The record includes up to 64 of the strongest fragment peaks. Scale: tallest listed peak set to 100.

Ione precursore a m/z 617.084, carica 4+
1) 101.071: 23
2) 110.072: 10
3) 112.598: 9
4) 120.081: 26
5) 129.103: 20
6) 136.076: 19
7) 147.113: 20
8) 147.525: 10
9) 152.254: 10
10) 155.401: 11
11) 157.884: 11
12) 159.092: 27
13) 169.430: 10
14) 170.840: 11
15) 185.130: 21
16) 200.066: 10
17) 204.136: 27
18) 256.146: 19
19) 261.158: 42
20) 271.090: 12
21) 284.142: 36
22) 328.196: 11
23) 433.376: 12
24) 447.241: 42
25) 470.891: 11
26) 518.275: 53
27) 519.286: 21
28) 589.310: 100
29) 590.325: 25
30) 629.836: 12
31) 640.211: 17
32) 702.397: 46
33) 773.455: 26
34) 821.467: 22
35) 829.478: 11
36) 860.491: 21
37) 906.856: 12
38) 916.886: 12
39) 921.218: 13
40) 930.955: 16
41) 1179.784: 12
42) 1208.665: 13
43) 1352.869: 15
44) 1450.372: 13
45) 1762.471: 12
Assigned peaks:
147.113  y1 +K
204.136  y2 +G
261.158  y3 +G
447.241  y4 +W
518.275  y5 +A
589.310  y6 +A
702.397  y7 +L
284.142  b2 +PW
129.103  y1-H2O
256.146  a2
185.130  AL internal
101.071  imm Q
120.081  imm F
136.076  imm Y
159.092  imm W
Candidate peptides:
  PWKLSFSYGRALQASALAAWGGK | very likely
Mods: none; Elemental formula: C116H173N31O29; Monoisotopic mass: 2464.3015 Da; Explained intensity: 56%; Cleavages seen: 8 of 22; From protein: Fructose-bisphosphate aldolase B (ALDOB, P05062); Residues: 295-317; Precursor neutral mass: 2464.307 Da; Residues the ladder does not order: P1-W2, K3-A16

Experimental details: The sample is from Homo sapiens. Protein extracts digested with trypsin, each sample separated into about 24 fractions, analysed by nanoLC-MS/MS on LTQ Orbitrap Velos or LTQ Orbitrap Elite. The protease here was trypsin. The spectra were recorded with HCD fragmentation.